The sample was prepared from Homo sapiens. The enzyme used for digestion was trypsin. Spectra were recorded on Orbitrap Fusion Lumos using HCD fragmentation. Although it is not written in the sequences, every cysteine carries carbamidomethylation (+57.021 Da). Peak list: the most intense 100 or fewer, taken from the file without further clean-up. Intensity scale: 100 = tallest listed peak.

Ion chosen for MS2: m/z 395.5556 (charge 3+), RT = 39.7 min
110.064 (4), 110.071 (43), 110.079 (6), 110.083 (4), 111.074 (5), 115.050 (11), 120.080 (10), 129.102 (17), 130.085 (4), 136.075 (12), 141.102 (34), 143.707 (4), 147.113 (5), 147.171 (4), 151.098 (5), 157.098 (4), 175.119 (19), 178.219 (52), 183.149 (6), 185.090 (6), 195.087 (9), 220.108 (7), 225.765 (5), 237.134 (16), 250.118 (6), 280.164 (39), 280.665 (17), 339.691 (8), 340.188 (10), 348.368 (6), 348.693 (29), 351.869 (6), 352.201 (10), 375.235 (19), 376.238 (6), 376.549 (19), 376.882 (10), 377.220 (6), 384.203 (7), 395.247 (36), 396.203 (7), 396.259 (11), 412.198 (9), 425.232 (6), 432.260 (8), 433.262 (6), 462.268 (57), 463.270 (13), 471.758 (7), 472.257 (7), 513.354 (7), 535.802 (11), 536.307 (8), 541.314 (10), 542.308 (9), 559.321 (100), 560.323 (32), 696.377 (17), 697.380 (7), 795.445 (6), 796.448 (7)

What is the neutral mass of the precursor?
Subtract 1.00728 from the m/z and multiply the result by 3: 1183.645 Da.

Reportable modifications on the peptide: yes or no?
Yes, as follows: a diglycine remnant of ubiquitin on K1.

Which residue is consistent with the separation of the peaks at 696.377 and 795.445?
The peaks are 99.068 apart, matching valine (V) with residue mass 99.068.

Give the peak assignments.
559.321  y5
462.268  y4
110.071  immonium H
280.164  y5^2
560.323  y5 13C
348.693  y6^2
375.235  y3
175.119  y1
696.377  y6
280.665  y5^2 13C
237.134  int. VH
463.270  y4 13C
541.314  y5-18
120.080  immonium F
339.691  y6-18^2
697.380  y6 13C
384.203  int. FVH
471.758  y8^2
472.257  y8^2 13C
376.238  y3 13C
185.090  int. PS
795.445  y7
111.074  immonium H 13C
157.098  int. PS-28

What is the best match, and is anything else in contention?
K(gg)FVHPSLSR (prob. 99%)

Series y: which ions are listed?
y1, y3, y4, y5, y6, y7 and y8.

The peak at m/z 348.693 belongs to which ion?
m/z 348.693: y6^2, the last 6 residues (HPSLSR), charge 2+.

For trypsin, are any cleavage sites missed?
There are none.